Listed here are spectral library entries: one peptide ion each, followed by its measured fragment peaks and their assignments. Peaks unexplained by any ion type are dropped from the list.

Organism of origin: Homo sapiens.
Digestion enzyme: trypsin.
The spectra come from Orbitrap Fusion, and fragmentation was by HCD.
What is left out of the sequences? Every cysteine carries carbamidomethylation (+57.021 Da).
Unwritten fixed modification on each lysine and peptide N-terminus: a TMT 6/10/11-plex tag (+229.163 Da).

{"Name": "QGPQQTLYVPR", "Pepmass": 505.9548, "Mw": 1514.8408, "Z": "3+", "Mz": [136.076, 175.119, 226.119, 230.170, 255.145, 272.172, 277.154, 330.234, 358.229, 371.240, 378.204, 397.242, 398.223, 415.250, 512.303, 534.303, 612.366, 640.362, 647.388, 740.427, 748.436, 751.395, 768.420, 851.458, 858.483, 859.473, 869.468, 876.494], "I": [110, 77, 63, 96, 188, 232, 27, 25, 184, 169, 27, 28, 63, 999, 57, 856, 82, 481, 390, 32, 434, 25, 139, 99, 73, 92, 89, 189], "annotation": ["immonium Y", "y1", "internal PQ", "cleaved tag", "y2-NH3", "y2", "internal LY", "a1", "b1", "y3", "internal TLY", "b2-H2O", "b2-NH3", "b2", "b3", "y4", "a4", "b4", "y5", "a5", "y6", "b5-NH3", "b5", "b6-H2O", "y7-H2O", "y7-NH3", "b6", "y7"]}
P(correct): 99%

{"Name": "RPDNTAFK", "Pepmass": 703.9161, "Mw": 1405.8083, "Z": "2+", "Mz": [230.170, 376.275, 386.271, 523.345, 581.326, 594.380, 598.352, 694.907, 695.400, 712.394, 792.448, 809.472, 856.486, 884.478, 1003.549, 1021.552, 1031.547], "I": [323, 171, 444, 99, 94, 65, 674, 149, 999, 42, 26, 543, 28, 51, 67, 601, 69], "annotation": ["cleaved tag", "y1", "b1", "y2", "b3-NH3", "y3", "b3", "parent-H2O^2+", "parent-NH3^2+", "b4", "y5-NH3", "y5", "a6", "b6", "y7-H2O", "y7", "b7"]}
P(correct): 90%